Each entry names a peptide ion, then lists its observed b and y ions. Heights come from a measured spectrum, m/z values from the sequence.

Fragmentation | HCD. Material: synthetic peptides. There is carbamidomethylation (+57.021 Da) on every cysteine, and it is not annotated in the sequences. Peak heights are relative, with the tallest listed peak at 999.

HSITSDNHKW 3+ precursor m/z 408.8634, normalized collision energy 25
205.097 240 y1
220.119 47 b4²⁺
225.098 618 b2
235.629 203 y3²⁺
292.651 999 y4²⁺
333.192 307 y2
338.182 505 b3
350.164 146 y5²⁺
393.680 184 y6²⁺
439.230 231 b4
444.204 352 y7²⁺
446.699 104 b8²⁺
470.251 260 y3
500.746 247 y8²⁺
510.746 697 b9²⁺
526.262 118 b5
544.262 631 y9²⁺
584.294 205 y4
641.289 490 b6
699.321 177 y5
755.332 136 b7
786.353 229 y6
887.401 311 y7
892.391 24 b8

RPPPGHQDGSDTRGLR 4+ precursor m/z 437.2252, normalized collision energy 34
175.119 73 y1
254.161 118 b2
301.690 999 y5²⁺
321.677 50 b6²⁺
345.224 46 y3
385.706 46 b7²⁺
414.538 22 y11³⁺
431.230 141 y8²⁺
443.220 46 b8²⁺
471.731 20 b9²⁺
488.744 121 y9²⁺
498.247 42 y14³⁺
505.288 283 b5
515.247 29 b10²⁺
552.773 123 y10²⁺
572.760 100 b11²⁺
602.373 19 y5
642.347 105 b6
649.813 30 y12²⁺
698.340 24 y13²⁺

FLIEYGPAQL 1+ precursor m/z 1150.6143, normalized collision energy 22
260.160 52 y2
261.160 15 b2
331.198 9 y3
374.244 18 b3
428.250 663 y4
485.272 999 y5
503.286 63 b4
648.335 751 y6
666.350 160 b5
723.371 223 b6
777.378 358 y7
820.424 28 b7
890.462 150 y8
891.461 275 b8
1003.546 8 y9
1019.520 644 b9

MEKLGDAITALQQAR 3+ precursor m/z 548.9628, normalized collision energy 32
175.119 107 y1
246.156 110 y2
251.638 32 b4²⁺
251.640 32 y4²⁺
261.090 77 b2
308.182 117 y5²⁺
343.701 20 y6²⁺
373.181 76 b7²⁺
374.215 324 y3
389.185 34 b3
394.225 77 y7²⁺
429.723 29 b8²⁺
480.247 81 b9²⁺
502.269 926 b4
502.273 926 y4
515.766 13 b10²⁺
559.291 35 b5
615.357 933 y5
674.318 67 b6
686.394 706 y6
692.899 16 y13²⁺
700.366 11 b13²⁺
745.355 528 b7
757.420 10 y14²⁺
787.442 999 y7
858.439 152 b8
900.526 19 y8
959.487 37 b9
1030.524 79 b10
1143.608 31 b11
1143.612 31 y11

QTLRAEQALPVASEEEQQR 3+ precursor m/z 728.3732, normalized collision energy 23
175.119 59 y1
303.178 45 y2
414.222 105 b7²⁺
431.236 34 y3
449.741 685 b8²⁺
488.720 37 y8²⁺
506.283 278 b9²⁺
554.809 125 b10²⁺
560.279 90 y4
586.781 999 y10²⁺
604.343 55 b11²⁺
639.862 72 b12²⁺
689.321 142 y5
818.364 106 y6
827.437 43 b7
898.474 264 b8
905.396 311 y7
976.433 256 y8
1011.558 648 b9
1075.501 64 y9
1172.554 727 y10

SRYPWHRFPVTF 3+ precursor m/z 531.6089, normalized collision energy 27
166.086 844 y1
267.134 320 y2
345.672 21 b5²⁺
407.204 32 b3
452.245 20 y7²⁺
463.255 19 y4
492.252 115 b7²⁺
565.786 171 b8²⁺
614.312 43 b9²⁺
663.846 999 b10²⁺
690.336 33 b5
714.370 602 b11²⁺
766.425 52 y6
903.484 49 y7

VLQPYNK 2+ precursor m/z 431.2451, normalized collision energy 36
147.113 348 y1
213.160 324 b2
261.156 999 y2
341.218 24 b3
424.219 371 y3
521.272 820 y4
649.330 29 y5
762.414 44 y6

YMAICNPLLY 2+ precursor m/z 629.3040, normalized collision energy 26
182.081 999 y1
295.111 83 b2
295.165 748 y2
366.148 68 b3
505.302 68 y4
619.345 58 y5
753.306 442 b6
850.359 244 b7

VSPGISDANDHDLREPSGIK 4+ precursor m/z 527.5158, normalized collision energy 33
147.113 314 y1
159.113 363 y3²⁺
187.108 260 b2
260.197 47 y2
284.160 36 b3
317.218 27 y3
341.182 61 b4
384.544 75 y10³⁺
450.269 705 y8²⁺
454.266 28 b5
460.900 25 y12³⁺
484.579 146 y13³⁺
501.303 122 y5
507.783 86 y9²⁺
522.922 37 y14³⁺
551.932 219 y15³⁺
576.312 347 y10²⁺
589.627 93 y16³⁺
608.634 121 y17³⁺
630.346 48 y6
633.826 132 y11²⁺
640.985 345 y18³⁺
656.325 84 b7
669.996 53 y19³⁺
690.847 205 y12²⁺
726.365 321 y13²⁺
727.362 142 b8
783.879 288 y14²⁺
827.395 999 y15²⁺
883.937 120 y16²⁺
899.531 56 y8
912.448 298 y17²⁺
1151.617 38 y10

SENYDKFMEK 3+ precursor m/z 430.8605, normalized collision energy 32
147.113 999 y1
217.082 608 b2
276.155 482 y2
277.636 40 y4²⁺
331.125 77 b3
341.683 109 y5²⁺
399.197 116 y6²⁺
407.196 629 y3
480.728 377 y7²⁺
537.750 253 y8²⁺
554.264 848 y4
602.271 47 y9²⁺
682.359 366 y5
797.386 631 y6
884.378 18 b7
960.450 209 y7